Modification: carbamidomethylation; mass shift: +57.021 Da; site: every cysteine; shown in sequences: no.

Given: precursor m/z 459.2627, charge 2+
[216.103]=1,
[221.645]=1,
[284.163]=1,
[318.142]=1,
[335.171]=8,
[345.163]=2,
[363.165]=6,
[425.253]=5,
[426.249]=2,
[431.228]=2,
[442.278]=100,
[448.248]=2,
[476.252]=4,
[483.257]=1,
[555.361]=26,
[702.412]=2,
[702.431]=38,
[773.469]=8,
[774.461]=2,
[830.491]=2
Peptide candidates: {"SGAFIPGIR": "probable, 90%"}
Mods: none
Mass error: -2.4 ppm
Matched intensity: 92%
Bond coverage: 5 of 8
Measured neutral mass: 916.511 Da
Order not shown by the fragments: P6-R9
Annotated peaks:
221.645	y4^2
335.171	a4
363.165	b4
425.253	y4-17
442.278	y4
476.252	b5
555.361	y5
702.431	y6
773.469	y7
830.491	y8

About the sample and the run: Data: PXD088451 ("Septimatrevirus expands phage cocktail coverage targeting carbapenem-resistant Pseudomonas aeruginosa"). Proteins extracted in SDT buffer at 95°C, FASP digestion with trypsin, peptides extracted with formic acid/acetonitrile into PEG-preloaded vials; nanoLC (RSLC, 2-column, 108 min) DDA on timsTOF HT. For digestion, trypsin was used. Note that the instrument was timsTOF HT.